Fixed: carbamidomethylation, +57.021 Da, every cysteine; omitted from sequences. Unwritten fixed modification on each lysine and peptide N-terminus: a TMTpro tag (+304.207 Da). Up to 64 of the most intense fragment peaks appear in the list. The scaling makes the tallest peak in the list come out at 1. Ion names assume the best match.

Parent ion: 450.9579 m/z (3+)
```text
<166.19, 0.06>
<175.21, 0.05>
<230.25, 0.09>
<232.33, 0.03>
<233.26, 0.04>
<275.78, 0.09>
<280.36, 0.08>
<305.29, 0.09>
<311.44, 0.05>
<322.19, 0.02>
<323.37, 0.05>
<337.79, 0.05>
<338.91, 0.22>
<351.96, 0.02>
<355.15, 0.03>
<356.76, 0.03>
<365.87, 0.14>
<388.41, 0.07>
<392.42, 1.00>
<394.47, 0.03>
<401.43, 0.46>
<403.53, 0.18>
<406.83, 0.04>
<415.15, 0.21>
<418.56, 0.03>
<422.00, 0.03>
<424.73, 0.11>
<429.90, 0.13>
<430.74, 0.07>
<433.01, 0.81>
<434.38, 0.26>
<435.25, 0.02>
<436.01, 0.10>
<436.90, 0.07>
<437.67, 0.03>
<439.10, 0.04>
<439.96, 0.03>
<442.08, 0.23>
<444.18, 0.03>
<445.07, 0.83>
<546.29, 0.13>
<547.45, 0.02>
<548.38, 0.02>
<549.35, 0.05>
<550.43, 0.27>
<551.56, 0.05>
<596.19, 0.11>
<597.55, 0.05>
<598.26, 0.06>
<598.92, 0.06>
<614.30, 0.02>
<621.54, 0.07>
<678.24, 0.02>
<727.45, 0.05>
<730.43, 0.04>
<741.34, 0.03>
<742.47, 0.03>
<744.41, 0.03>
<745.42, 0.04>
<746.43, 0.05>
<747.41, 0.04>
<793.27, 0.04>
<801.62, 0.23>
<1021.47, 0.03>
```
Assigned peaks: y_2++ 275.78, b_4++ 365.87, b_5-H2O++ 392.42, b_5++ 401.43, y_5++ 403.53, b_1 418.56, y_1-NH3 434.38, y_1-NH3 isotope 435.25, b_6-H2O++ 442.08, precursor-H2O+++ 445.07, b_2 546.29, b_2 isotope 547.45, y_2 550.43, y_2 isotope 551.56, y_3 621.54, b_4 730.43, b_5 801.62
Possible sequences:
1. LQPSAVK (strong, 95%)
Chemical formula: C49[13C]14H109N11[15N]4O16; Calculated monoisotopic mass: 1349.8528 Da; Error: -0.7 ppm; Bonds covered: 4 of 6; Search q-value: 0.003; Protein match: Thyroid receptor-interacting protein 11 (TRIP11, Q15643); Protein positions: 360-366; Taxon: Homo sapiens; Residues the ladder does not order: P3-S4, V6-K7

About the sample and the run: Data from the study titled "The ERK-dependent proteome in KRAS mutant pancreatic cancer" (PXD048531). Taxonomy: Homo sapiens. Experimental condition: material: cultured cells; health: pancreatic ductal adenocarcinoma (KRAS mutant); extract: total peptides (global proteome); multiplexed conditions: SCH772984 1 uM vs vehicle (DMSO), 1 h and 24 h; fraction: 15. The digestion used trypsin. Spectra were acquired by CID fragmentation; the instrument was Orbitrap Fusion Lumos. Fragments were measured at unit resolution, so match them within 0.5 m/z.